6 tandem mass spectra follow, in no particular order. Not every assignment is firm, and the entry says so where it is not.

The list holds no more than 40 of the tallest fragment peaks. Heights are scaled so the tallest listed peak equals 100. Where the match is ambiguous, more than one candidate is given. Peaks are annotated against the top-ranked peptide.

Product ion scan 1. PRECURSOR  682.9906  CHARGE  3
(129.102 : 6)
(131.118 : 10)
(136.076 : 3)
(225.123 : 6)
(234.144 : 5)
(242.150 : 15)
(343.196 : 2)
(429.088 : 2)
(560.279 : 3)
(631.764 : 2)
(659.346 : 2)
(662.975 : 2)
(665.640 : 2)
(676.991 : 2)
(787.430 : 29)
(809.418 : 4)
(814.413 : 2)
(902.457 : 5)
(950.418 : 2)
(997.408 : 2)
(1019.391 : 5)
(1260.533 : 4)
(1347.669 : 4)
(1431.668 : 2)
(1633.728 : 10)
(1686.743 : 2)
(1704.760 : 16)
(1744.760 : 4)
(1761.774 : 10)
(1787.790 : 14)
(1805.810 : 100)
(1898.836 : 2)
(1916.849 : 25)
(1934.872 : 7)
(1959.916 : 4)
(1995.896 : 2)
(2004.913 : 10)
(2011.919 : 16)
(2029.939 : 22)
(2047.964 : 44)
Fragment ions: y2 +SK (234.144) | y7 (787.430) | y8 +D (902.457) | y12 (1431.668) | y14 +SD (1633.728) | y15 +A (1704.760) | y16 +T (1805.810) | b2 +LQ (242.150) | b3 +T (343.196) | b11 (1260.533) | y1-H2O (129.102) | y15-H2O (1686.743) | y16-H2O (1787.790) | y17-NH3 (1916.849) | b2-NH3 (225.123) | p-H2O+++ (676.991) | imm. Y (136.076)
Matches:
  LQTASDESYKDPTNIQSK plus a sodium ion in place of a proton (+21.982 Da), site not determined | 40%
  anything else | 60%

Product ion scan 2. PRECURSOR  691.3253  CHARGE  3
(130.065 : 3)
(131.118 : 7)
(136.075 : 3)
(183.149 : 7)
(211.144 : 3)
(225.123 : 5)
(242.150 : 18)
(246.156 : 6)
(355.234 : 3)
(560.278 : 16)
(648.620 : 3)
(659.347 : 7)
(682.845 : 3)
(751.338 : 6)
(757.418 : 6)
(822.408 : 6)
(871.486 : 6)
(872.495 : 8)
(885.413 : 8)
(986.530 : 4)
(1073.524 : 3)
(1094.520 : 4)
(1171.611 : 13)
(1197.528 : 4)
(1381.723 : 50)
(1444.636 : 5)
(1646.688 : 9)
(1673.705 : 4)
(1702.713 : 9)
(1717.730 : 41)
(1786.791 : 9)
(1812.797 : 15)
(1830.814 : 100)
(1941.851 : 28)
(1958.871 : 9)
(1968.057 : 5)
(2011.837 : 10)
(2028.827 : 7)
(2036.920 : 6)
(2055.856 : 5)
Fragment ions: y7 (757.418) | y12 (1444.636) | y14 +SD (1646.688) | y15 +A (1717.730) | y16 +I (1830.814) | y17 +Q (1958.871) | b2 +LQ (242.150) | b3 +I (355.234) | y16-H2O (1812.797) | y17-NH3 (1941.851) | b2-NH3 (225.123) | imm. Y (136.075)
Matches:
  LQIASDENYKDPTNLQGK, carrying a calcium ion in place of two protons (+37.947 Da) at an undetermined site | 40%
  anything else | 60%

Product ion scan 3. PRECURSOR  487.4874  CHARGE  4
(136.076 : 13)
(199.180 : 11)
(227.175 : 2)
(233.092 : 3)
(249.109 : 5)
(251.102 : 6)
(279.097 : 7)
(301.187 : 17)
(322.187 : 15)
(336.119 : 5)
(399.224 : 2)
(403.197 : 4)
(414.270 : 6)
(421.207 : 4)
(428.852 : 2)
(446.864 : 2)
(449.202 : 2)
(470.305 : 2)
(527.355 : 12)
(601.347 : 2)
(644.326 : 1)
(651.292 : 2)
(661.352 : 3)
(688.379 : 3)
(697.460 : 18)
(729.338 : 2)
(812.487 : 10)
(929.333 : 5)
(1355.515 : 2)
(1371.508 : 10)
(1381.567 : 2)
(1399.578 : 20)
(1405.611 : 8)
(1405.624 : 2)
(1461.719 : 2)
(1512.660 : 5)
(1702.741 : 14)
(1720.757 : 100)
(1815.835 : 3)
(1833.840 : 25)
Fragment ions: none made
Matches: unidentified

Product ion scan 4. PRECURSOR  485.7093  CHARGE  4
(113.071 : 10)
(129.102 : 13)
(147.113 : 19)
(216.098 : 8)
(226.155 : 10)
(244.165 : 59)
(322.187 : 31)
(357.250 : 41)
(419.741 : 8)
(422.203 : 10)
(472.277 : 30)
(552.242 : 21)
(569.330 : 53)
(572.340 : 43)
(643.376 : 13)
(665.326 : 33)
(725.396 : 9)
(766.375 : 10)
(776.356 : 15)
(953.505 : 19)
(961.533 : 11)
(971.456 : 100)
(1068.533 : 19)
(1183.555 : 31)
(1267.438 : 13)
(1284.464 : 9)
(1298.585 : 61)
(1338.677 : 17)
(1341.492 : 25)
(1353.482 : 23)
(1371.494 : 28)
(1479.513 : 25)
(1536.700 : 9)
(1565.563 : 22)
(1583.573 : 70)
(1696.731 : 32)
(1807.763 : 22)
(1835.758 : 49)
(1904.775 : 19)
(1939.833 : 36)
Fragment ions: y1 +K (147.113) | y2 +P (244.165) | y3 +L (357.250) | y4 +D (472.277) | y5 +P (569.330) | y13 (1536.700) | y14 +C(+57.02) (1696.731) | b10 (1284.464) | b11 +S (1371.494) | b13 +PD (1583.573) | y1-H2O (129.102) | y2-H2O (226.155) | y15-H2O (1807.763) | b10-NH3 (1267.438) | b11-H2O (1353.482) | b13-H2O (1565.563) | a2 (216.098)
Matches:
  NEC(+57.02)FLSHKDDSPDLPK + a calcium ion in place of two protons (+37.947 Da) (site open) | 90%
Taxon: Bos taurus

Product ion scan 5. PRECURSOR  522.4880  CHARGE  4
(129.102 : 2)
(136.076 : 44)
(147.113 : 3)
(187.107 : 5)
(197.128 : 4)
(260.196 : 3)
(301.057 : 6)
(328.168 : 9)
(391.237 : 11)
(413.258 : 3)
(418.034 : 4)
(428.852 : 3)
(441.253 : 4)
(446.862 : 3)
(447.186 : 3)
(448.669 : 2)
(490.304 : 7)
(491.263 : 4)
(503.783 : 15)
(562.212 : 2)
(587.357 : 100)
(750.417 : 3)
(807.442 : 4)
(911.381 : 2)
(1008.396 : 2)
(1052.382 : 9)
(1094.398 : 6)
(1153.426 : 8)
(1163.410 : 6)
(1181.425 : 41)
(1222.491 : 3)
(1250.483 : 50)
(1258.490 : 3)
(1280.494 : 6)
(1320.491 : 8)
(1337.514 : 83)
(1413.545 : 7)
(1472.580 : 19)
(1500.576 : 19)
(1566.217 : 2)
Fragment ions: y1 +K (147.113) | y2 +I (260.196) | y3 +M (391.237) | y4 +V (490.304) | y5 +P (587.357) | y6 +Y (750.417) | y7 +G (807.442) | b10 (1052.382) | b11 +E (1181.425) | b12 +V (1280.494) | b13 +G (1337.514) | b14 +Y (1500.576) | y1-H2O (129.102) | b11-H2O (1163.410) | b13-NH3 (1320.491) | a2 (187.107) | a11 (1153.426) | a14 (1472.580) | int(PV) (197.128) | int(PVM) (328.168) | int(PVMI) (441.253) | imm. Y (136.076)
Matches:
  DVDDGLQAAEEVGYPVMIK with a calcium ion in place of two protons (+37.947 Da) (unlocalised) | 90%
Taxon: Homo sapiens

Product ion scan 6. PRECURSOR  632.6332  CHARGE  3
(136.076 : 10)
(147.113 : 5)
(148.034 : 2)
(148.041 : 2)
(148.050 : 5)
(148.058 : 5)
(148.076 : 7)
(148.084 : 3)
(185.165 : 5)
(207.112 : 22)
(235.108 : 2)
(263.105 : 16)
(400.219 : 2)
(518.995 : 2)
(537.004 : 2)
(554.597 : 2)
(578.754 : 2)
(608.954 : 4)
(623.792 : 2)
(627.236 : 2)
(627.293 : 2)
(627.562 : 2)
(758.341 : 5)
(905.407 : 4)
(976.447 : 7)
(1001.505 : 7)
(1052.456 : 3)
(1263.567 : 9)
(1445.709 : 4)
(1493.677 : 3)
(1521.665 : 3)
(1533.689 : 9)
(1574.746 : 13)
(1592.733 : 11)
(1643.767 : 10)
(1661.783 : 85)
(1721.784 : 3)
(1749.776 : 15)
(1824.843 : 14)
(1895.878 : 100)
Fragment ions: none made
Matches: unidentified

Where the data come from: Sample origin: Homo sapiens. Affinity purification-mass spectrometry of Twin-Strep-tagged PD-1 expressed in Jurkat T cells to define the PD-1 interactome after contact with Raji B cells, with or without PD-L1 and the superantigen SEE. Cells were lysed before or 2 and 5 min after contact, with untagged PD-1 Jurkat cells as specificity controls, in three biological replicates. The runs here are peak lists from data-dependent runs used for spectral library building. Proteins were proteolysed with trypsin. The experiment used Orbitrap Fusion Lumos as its mass spectrometer. Fragment m/z values are singly charged equivalents where a charge could be assigned, and as recorded otherwise.